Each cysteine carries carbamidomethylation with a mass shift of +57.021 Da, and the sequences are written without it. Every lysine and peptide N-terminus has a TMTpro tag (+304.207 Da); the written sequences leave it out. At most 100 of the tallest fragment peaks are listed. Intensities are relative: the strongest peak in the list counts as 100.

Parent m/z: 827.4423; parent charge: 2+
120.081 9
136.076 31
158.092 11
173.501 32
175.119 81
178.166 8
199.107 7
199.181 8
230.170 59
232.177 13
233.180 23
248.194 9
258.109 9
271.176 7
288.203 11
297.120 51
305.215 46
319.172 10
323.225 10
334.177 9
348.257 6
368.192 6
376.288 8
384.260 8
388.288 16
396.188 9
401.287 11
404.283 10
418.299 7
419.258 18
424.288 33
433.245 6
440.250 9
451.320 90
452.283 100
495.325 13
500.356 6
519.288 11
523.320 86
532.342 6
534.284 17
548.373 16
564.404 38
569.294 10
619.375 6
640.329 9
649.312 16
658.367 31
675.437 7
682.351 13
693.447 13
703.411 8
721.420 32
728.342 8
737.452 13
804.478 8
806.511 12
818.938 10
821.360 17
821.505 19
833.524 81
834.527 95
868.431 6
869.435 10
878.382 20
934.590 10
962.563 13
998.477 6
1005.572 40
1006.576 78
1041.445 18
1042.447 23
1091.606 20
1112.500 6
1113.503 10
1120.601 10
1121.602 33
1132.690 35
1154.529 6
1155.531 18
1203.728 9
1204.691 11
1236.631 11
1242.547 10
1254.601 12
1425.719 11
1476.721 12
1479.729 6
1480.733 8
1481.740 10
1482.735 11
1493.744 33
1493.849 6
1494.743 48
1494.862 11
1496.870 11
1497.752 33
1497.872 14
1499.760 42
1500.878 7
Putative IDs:
* NDDGDGYLVLIR (confidence 99%)
Modified residues: only the fixed ones
Precursor mass error: +0.4 ppm
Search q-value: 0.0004
Source protein: protein-tyrosine-phosphatase (Ptpn3, A0ABK0L0K4)
Taxon: Rattus norvegicus
Residues whose order the peaks leave open: G4-D5
Matched peaks:
  136.076 imm Y
  158.092 y1-17
  175.119 y1
  271.176 y2-17
  288.203 y2
  305.215 whole tag
  334.177 GYL internal
  384.260 y3-17
  401.287 y3
  419.258 b1
  433.245 GYLV internal
  500.356 y4
  534.284 b2
  649.312 b3
  821.360 b5
  833.524 y7
  878.382 b6
  1005.572 y9
  1041.445 b7
  1042.447 b7 iso1
  1120.601 y10
  1154.529 b8

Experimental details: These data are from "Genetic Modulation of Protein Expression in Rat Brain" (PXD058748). Species: Rattus norvegicus. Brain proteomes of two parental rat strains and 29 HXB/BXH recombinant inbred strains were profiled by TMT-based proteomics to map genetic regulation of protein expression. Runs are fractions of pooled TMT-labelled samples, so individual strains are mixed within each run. Recorded for this sample: material: whole brain. Protein cleavage by trypsin. Recorded with HCD fragmentation (instrument: Orbitrap Fusion).